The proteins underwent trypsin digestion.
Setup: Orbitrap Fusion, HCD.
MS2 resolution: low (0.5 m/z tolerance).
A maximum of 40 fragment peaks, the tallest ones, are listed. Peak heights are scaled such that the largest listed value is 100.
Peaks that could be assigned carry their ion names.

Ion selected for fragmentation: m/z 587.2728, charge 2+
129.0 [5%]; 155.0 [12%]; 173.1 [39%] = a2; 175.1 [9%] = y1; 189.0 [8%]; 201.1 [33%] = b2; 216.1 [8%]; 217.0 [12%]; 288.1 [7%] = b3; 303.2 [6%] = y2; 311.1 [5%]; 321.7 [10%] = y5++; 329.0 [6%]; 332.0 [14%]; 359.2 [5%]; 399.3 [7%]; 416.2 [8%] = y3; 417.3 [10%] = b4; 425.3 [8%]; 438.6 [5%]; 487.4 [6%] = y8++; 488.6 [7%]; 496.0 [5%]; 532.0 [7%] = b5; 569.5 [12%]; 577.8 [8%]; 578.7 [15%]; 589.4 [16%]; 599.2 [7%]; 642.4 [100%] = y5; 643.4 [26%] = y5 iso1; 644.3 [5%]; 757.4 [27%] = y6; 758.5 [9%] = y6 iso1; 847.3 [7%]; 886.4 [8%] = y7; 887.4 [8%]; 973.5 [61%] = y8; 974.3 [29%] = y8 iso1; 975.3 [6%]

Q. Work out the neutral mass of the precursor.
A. M = (m/z − 1.00728) × 2 = 1172.531 Da.

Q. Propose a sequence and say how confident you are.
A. AESEDPELQR (prob. 0.99)

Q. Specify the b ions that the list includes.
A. b2, b3, b4 and b5.

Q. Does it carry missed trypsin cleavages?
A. Zero missed sites.